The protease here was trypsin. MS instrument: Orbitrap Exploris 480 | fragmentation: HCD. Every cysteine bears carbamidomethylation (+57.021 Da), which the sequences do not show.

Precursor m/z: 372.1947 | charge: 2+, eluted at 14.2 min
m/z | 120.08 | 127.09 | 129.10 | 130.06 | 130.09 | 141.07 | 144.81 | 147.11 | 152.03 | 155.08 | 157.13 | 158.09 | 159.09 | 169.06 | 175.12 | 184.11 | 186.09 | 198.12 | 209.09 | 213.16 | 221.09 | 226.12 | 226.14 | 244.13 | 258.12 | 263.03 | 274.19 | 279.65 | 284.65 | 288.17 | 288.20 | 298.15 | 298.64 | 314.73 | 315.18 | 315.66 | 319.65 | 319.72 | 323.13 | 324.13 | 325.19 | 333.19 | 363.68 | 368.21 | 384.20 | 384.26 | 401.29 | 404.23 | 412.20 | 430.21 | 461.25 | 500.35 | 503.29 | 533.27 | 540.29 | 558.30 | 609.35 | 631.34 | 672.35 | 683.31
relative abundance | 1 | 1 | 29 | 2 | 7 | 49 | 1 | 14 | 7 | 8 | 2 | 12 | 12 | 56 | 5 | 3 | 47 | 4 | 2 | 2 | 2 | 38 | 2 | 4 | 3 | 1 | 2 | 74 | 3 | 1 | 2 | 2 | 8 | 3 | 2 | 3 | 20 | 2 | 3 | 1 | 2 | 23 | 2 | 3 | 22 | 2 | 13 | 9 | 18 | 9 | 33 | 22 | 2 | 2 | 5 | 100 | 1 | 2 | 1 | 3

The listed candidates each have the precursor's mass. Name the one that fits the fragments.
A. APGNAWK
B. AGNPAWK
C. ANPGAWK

C. The counts of b and y ions that match are 5 for A, 4 for B and 8 for C.

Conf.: 99%
Fragment ions: 147.11: y1 | 333.19: y2 | 404.23: y3 | 461.25: y4 | 558.30: y5 | 279.65: y5^2+ | 672.35: y6 | 186.09: b2 | 129.10: y1-18 | 130.09: y1-17 | 315.18: y2-18 | 169.06: b2-17 | 323.13: b4-17 | 158.09: a2 | 363.68: p-17^2+ | 127.09: int(PG-28) | 155.08: int(PG) | 226.12: int(PGA) | 258.12: int(AW) | 412.20: int(PGAW) | 159.09: imm(W)